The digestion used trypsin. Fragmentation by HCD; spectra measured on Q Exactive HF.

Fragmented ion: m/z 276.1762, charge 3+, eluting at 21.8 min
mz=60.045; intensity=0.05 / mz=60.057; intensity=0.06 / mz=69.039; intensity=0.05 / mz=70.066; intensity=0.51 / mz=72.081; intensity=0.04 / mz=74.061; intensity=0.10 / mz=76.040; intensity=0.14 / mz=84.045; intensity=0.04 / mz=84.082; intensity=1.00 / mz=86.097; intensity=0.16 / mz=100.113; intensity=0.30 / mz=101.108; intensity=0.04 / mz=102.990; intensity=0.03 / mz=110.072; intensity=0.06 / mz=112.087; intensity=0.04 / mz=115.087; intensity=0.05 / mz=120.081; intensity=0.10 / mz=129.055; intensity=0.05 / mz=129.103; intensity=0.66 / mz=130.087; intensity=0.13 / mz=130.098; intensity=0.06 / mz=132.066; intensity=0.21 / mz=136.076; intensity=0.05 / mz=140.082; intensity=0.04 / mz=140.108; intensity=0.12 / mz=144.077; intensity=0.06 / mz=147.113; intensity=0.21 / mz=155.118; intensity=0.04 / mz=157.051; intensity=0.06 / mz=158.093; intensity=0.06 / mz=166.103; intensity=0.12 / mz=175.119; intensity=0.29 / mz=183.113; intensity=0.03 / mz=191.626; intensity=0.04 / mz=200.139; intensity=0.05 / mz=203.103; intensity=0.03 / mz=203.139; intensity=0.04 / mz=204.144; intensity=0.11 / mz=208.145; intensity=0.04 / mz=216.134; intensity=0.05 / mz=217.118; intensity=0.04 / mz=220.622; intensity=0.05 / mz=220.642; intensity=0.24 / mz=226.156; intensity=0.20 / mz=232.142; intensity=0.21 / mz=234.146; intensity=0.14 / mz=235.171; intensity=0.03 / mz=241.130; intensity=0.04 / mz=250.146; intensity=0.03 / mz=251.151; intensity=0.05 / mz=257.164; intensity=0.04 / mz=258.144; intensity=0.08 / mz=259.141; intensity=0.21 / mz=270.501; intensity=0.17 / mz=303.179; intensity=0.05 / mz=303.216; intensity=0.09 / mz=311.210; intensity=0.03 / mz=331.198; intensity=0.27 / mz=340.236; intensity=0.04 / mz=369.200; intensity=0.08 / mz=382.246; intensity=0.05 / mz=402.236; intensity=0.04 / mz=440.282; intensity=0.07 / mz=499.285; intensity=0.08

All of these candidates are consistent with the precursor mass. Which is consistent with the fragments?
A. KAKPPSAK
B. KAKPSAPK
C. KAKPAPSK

Result: C, KAKPAPSK.

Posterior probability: 99%
Peak identities:
147.113: y1 +K
74.061: y1^2+
234.146: y2 +S
331.198: y3 +P
166.103: y3^2+
402.236: y4 +A
499.285: y5 +P
250.146: y5^2+
200.139: b2 +KA
129.103: y1-H2O
130.087: y1-NH3
216.134: y2-H2O
217.118: y2-NH3
183.113: b2-NH3
311.210: b3-NH3
204.144: b4-H2O^2+
101.108: a1
270.501: parent-NH3^3+
60.045: imm S
70.066: imm P
84.082: imm K-NH3